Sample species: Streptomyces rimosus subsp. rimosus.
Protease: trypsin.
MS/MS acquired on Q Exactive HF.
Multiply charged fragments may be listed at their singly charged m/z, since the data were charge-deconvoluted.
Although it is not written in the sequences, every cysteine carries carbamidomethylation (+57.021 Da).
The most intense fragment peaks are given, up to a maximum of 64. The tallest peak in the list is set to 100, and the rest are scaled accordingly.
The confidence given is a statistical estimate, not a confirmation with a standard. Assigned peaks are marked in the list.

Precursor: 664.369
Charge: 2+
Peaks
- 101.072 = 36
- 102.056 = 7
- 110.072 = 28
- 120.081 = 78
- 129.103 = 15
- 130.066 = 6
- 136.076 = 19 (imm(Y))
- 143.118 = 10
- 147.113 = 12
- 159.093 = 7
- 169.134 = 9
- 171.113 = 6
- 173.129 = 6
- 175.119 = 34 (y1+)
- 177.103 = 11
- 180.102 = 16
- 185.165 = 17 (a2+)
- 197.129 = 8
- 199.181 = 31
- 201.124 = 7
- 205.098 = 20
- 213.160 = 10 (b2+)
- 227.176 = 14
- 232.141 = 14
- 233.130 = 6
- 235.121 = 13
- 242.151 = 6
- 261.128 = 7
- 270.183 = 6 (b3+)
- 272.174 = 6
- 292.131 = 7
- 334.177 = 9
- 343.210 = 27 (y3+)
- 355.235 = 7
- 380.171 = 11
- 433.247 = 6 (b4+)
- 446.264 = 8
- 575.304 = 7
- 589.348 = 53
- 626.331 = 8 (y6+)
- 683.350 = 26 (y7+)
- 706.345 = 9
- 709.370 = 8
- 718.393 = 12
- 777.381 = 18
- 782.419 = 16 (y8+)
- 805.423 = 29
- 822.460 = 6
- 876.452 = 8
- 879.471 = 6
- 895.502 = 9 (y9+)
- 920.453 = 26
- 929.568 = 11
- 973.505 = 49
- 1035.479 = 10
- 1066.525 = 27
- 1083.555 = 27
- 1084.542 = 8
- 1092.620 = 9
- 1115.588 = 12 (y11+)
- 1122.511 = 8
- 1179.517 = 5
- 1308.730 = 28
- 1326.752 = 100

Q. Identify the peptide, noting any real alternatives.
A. LVGYLVGPADPAR
Estimated probability: 99%

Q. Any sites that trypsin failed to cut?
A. No missed sites.